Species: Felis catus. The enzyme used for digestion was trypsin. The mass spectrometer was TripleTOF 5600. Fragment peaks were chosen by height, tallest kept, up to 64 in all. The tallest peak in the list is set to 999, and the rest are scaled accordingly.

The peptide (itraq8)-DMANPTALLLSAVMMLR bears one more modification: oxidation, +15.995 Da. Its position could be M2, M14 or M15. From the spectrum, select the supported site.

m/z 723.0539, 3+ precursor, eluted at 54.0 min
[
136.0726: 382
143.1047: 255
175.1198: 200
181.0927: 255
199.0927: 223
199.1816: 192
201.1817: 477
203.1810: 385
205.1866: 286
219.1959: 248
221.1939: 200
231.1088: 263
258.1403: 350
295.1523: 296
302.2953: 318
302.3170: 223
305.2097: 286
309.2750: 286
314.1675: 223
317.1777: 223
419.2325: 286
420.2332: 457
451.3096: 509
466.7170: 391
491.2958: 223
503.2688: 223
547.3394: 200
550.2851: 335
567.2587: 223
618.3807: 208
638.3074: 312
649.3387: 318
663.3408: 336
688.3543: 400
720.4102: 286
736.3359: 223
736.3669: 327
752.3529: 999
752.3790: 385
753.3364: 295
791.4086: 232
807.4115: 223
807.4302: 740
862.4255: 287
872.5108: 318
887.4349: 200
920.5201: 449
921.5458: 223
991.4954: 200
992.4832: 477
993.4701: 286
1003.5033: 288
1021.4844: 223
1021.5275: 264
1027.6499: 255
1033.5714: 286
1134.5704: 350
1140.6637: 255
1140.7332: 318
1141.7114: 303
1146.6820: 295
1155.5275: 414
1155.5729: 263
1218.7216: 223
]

The modification is assigned to M2: (itraq8)-DM(ox)ANPTALLLSAVMMLR. b4 at 752.3529, y7 at 807.4302 and y8 at 920.5201: consistent with M2, not with M14. b4 at 752.3529, y7 at 807.4302 and y8 at 920.5201 will fit M2 but will not fit M15.

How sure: 0.99
Ions assigned:
175.12: y1
550.29: y4
807.43: y7
920.52: y8
1033.57: y9
1146.68: y10
420.23: b1
638.31: b3
752.35: b4
1021.48: b7
1134.57: b8
688.35: b4-CH4SO
305.21: intact tag